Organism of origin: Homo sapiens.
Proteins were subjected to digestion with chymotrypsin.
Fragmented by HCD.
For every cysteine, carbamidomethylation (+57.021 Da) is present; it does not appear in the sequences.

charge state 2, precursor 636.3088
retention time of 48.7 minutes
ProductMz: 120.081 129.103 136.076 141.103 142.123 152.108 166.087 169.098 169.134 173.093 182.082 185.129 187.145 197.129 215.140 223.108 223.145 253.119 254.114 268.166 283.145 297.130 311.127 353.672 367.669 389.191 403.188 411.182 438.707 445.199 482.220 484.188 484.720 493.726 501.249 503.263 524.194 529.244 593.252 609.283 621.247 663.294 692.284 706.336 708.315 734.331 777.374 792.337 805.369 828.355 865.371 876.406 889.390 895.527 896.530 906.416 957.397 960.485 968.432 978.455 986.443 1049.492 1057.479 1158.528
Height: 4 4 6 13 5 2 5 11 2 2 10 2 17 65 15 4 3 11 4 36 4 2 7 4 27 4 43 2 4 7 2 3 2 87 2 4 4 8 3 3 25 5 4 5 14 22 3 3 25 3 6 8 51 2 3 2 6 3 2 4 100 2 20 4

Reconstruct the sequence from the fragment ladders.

The precursor, m/z 636.3088 with charge state 2+, has neutral mass 1270.603 Da.

With water plus a proton (19.018) as the starting point, the y ladder from the C-terminus reads:
y1 182.082: +163.064 = Y
y2 253.119: +71.037 = A
y4 503.263: +250.144 = perhaps H + L/I (order unknown)
y5 663.294: +160.031 = C(+57.02)
y6 792.337: +129.043 = E
y7 889.390: +97.053 = P
y8 986.443: +97.053 = P
y9 1057.479: +71.036 = A
y10 1158.528: +101.049 = T
Delta mass, final y ion to intact peptide (MH+): 113.08 = L/I

b ladder, starting at 1.007 for a proton, read from the N-terminus:
b2 215.140: +214.133 = perhaps L/I + T (order unknown)
b? 906.416: +691.276 = a gap of unknown composition
Taking water and the last b ion from MH+ leaves 347.18 = a gap of unknown composition

Between the cleavages of b 906.416 and y 503.263, by the precursor mass: 137.06 = H
Between the cleavages of b 906.416 and y 253.119, by the precursor mass: 113.08 = L/I

The assignment is LTAPPECHLAY, and calculation gives its mass as 1270.602 Da. The mass differences alone cannot distinguish L from I.

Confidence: almost certain
Peaks accounted for: y8+ at 986.44, y8++ at 493.73, b2-H2O+ at 197.13, y7+ at 889.39, b3-H2O+ at 268.17, int. PPECH at 621.25, int. PPECHL at 734.33, y9+ at 1057.48, a2+ at 187.15, b2+ at 215.14, int. PECHLA at 708.32, int. AP-CO at 141.10, y2+ at 253.12, int. AP at 169.10, y1+ at 182.08, y9++ at 529.24, y7++ at 445.20, immonium Y at 136.08, y5+ at 663.29, y4+ at 503.26, int. PECH at 524.19, y10+ at 1158.53, int. PPEC at 484.19, y6+ at 792.34, int. LA at 185.13, y8-H2O++ at 484.72, y8-H2O+ at 968.43, b9-H2O++ at 501.25, b8+ at 906.42, int. CHLA at 482.22, int. CHL at 411.18, int. TA at 173.09